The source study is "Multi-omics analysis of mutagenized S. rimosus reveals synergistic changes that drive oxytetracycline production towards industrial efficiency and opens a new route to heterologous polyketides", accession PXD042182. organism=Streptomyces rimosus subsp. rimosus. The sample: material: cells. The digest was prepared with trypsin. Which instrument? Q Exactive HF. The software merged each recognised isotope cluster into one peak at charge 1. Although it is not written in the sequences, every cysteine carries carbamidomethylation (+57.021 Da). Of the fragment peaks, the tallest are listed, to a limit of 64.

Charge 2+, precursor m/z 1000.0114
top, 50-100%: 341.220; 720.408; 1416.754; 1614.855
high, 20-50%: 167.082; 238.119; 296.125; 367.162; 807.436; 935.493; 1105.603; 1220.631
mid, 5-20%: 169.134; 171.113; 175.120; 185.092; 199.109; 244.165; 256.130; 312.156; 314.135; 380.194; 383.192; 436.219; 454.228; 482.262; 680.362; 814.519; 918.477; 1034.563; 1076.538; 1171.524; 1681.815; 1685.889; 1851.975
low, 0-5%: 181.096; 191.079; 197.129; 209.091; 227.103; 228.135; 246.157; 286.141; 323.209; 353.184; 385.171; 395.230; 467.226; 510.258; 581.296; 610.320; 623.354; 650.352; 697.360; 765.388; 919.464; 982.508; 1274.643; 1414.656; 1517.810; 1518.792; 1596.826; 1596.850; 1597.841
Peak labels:
244.165  y2 +PK
341.220  y3 +P
623.354  y6 +GPQ
720.408  y7 +P
807.436  y8 +S
935.493  y9 +Q
1034.563  y10 +V
1105.603  y11 +A
1220.631  y12 +D
1416.754  y14 +PV
1517.810  y15 +T
1614.855  y16 +P
1685.889  y17 +A
227.103  b2 +[+42.0106]-SP
314.135  b3 +S
385.171  b4 +A
323.209  y3-H2O
918.477  y9-NH3
1596.850  y16-H2O
1597.841  y16-NH3
1851.975  y19-H2O
209.091  b2-H2O
296.125  b3-H2O
367.162  b4-H2O
199.109  a2
286.141  a3
167.082  int PS-H2O
169.134  int PV-CO
171.113  int AV
185.092  int PS
197.129  int PV
228.135  int VQ
238.119  int PSA-H2O
256.130  int PSA
312.156  int PVD
353.184  int PSAP
380.194  int PGPQ
383.192  int PVDA
395.230  int PTPV
454.228  int PSAPT
482.262  int PVDAV
510.258  int PTPVD
581.296  int PTPVDA
610.320  int PVDAVQ
Candidates: {"[+42.0106]-SPSAPTPVDAVQSPGPQPPK": "confident, 99%"}
Modified residues: acetylation on the N-terminus
Formula: C88H139N23O30
Theoretical neutral mass: 1998.0058 Da
Intensity explained: 89%
Bonds covered: 14 of 19
Protein's organism: Streptomyces rimosus
Precursor neutral mass: 1998.008 Da